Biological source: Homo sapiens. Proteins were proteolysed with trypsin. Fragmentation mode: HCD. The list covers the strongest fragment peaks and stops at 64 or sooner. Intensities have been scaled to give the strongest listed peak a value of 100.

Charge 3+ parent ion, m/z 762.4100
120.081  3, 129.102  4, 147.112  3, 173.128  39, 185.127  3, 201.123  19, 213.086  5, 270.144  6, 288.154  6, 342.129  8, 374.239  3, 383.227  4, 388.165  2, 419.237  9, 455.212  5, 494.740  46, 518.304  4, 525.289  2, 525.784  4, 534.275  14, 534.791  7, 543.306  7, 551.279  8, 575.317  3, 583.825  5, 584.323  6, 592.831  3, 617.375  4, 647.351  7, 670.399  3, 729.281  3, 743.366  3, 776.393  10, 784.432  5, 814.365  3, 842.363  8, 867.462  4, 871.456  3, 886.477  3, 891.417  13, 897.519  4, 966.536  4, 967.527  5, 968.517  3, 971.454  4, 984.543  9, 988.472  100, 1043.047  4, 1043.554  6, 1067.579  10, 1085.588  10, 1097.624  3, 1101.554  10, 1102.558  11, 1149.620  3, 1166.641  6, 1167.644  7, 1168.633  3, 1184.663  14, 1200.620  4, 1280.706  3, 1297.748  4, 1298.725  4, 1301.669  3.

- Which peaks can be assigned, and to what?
  147.112: y1, 374.239: y3, 534.275: y4, 647.351: y5, 776.393: y6, 891.417: y7, 988.472: y8, 494.740: y8++, 1101.554: y9, 551.279: y9++, 1200.620: y10, 1301.669: y11, 1043.047: y18++, 201.123: b2, 288.154: b3, 743.366: b7, 871.456: b8, 984.543: b9, 1085.588: b10, 1184.663: b11, 592.831: b11++, 1297.748: b12, 129.102: y1-H2O, 971.454: y8-NH3, 270.144: b3-H2O, 383.227: b4-H2O, 966.536: b9-H2O, 967.527: b9-NH3, 1067.579: b10-H2O, 534.791: b10-NH3++, 1166.641: b11-H2O, 1167.644: b11-NH3, 583.825: b11-H2O++, 584.323: b11-NH3++, 1280.706: b12-NH3, 867.462: b16-H2O++, 173.128: a2, 213.086: internal-PD, 342.129: internal-PDE, 388.165: internal-IC(+57.02)N, 455.212: internal-LPDE, 729.281: internal-PDEIC(+57.02)N, 1043.554: y18++ iso1, 1102.558: y9 iso1

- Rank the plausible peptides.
  SLSLNNNKLTVLPDEIC(+57.02)NLK (secure, 99%)

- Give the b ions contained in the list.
  b2, b3, b7, b8, b9, b10, b11 and b12.

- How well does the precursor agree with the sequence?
  The theoretical m/z is 762.4105, which gives an error of -0.7 ppm.

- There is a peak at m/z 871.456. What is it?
  m/z 871.456 is identified as b8, representing the first 8 residues (SLSLNNNK), charge 1+.